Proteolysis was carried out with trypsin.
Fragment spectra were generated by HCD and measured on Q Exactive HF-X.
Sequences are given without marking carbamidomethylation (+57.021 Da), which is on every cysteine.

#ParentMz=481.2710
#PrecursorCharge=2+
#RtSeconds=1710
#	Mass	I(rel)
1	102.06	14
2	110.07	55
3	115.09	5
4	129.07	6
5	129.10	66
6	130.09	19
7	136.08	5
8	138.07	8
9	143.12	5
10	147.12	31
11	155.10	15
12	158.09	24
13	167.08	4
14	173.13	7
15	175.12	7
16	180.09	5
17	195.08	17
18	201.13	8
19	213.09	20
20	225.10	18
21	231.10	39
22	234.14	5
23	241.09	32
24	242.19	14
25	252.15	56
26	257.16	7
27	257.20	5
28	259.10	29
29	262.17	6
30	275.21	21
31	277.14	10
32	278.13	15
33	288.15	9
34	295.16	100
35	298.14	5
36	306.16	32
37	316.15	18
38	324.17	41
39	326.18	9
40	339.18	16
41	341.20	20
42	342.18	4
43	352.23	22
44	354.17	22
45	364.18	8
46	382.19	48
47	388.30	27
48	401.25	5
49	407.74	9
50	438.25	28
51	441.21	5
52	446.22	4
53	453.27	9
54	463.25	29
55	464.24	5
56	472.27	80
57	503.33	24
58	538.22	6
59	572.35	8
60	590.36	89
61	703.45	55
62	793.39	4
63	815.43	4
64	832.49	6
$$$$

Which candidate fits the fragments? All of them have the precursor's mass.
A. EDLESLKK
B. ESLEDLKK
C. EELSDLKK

Choice C (EELSDLKK).

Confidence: confident, 99%
Peak labels: 590.36 [y5], 472.27 [precursor-H2O^2+], 129.10 [y1-H2O], 703.45 [y6], 231.10 [a2], 241.09 [b2-H2O], 147.12 [y1], 259.10 [b2], 388.30 [y3], 503.33 [y4], 352.23 [y6^2+], 354.17 [b3-H2O], 275.21 [y2], 130.09 [y1-NH3], 316.15 [LSD internal], 242.19 [LK internal], 102.06 [a1], 407.74 [y7-H2O^2+], 572.35 [y5-H2O], 201.13 [LS internal], 173.13 [LS-CO internal], 832.49 [y7], 441.21 [b4-H2O], 298.14 [LSD-H2O internal], 257.20 [y2-H2O], 815.43 [b7]